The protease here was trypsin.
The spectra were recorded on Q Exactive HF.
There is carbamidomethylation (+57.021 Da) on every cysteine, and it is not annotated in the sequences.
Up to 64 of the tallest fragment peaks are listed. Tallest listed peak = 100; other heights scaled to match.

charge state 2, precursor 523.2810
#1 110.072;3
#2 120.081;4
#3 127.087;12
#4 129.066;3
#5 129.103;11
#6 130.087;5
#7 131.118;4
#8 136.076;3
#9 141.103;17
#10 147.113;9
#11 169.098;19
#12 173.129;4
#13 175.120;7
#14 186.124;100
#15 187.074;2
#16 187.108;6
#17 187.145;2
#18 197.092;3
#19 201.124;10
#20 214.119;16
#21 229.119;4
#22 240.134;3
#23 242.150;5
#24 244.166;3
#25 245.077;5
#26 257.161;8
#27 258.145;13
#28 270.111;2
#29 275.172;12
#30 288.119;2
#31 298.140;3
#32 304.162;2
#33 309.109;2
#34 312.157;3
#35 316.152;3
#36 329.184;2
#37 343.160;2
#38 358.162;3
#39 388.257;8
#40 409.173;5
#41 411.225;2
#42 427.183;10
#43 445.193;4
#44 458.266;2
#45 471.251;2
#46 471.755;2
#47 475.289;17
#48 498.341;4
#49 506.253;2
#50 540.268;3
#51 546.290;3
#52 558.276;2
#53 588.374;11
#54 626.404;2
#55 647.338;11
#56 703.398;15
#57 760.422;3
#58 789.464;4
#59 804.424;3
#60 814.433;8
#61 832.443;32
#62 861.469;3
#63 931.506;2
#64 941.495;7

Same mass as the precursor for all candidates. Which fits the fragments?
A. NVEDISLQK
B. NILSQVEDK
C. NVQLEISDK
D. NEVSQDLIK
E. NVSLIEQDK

The answer is A. Counting the matched b and y ions gives 10 for A, 2 for B, 4 for C, 4 for D and 4 for E.

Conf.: 0.99
Peak assignments: 129.10 y1-H2O, 130.09 y1-NH3, 147.11 y1, 173.13 int IS-CO, 186.12 a2, 197.09 b2-NH3, 201.12 int IS, 214.12 b2, 229.12 int VE, 242.15 int LQ, 245.08 int ED, 257.16 y2-H2O, 258.15 y2-NH3, 275.17 y2, 298.14 int DIS-H2O, 316.15 int DIS, 329.18 int SLQ, 343.16 b3, 358.16 int EDI, 388.26 y3, 445.19 int EDIS, 458.27 y4-NH3, 475.29 y4, 588.37 y5, 703.40 y6, 814.43 y7-H2O, 832.44 y7, 931.51 y8